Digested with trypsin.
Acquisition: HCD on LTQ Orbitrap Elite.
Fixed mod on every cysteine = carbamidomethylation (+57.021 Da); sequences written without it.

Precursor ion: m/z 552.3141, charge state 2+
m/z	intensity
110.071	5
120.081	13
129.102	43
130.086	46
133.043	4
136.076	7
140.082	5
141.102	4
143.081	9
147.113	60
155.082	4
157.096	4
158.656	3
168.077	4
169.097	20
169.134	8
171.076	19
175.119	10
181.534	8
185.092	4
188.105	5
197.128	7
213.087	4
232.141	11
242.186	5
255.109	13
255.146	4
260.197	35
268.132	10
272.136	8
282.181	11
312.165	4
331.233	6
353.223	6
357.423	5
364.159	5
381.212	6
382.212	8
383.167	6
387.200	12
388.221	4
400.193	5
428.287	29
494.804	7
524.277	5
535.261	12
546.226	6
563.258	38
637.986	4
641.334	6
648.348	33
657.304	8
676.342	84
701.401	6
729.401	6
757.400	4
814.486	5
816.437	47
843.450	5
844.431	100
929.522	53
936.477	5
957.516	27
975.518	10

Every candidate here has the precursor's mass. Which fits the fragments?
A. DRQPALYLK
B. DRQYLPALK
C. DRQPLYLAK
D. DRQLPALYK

The answer is DRQYLPALK, option B. A count of matched b and y ions gives 7 for A, 12 for B, 7 for C and 5 for D.

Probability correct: 99%
Fragment annotation:
147.113: y(1)
260.197: y(2)
331.233: y(3)
428.287: y(4)
494.804: y(8) 2+
272.136: b(2)
400.193: b(3)
563.258: b(4)
676.342: b(5)
387.200: b(6) 2+
844.431: b(7)
957.516: b(8)
129.102: y(1)-H2O
130.086: y(1)-NH3
242.186: y(2)-H2O
255.109: b(2)-NH3
383.167: b(3)-NH3
546.226: b(4)-NH3
535.261: a(4)
648.348: a(5)
816.437: a(7)
929.522: a(8)
141.102: internal PA-CO
169.097: internal PA
282.181: internal LPA
136.076: imm. Y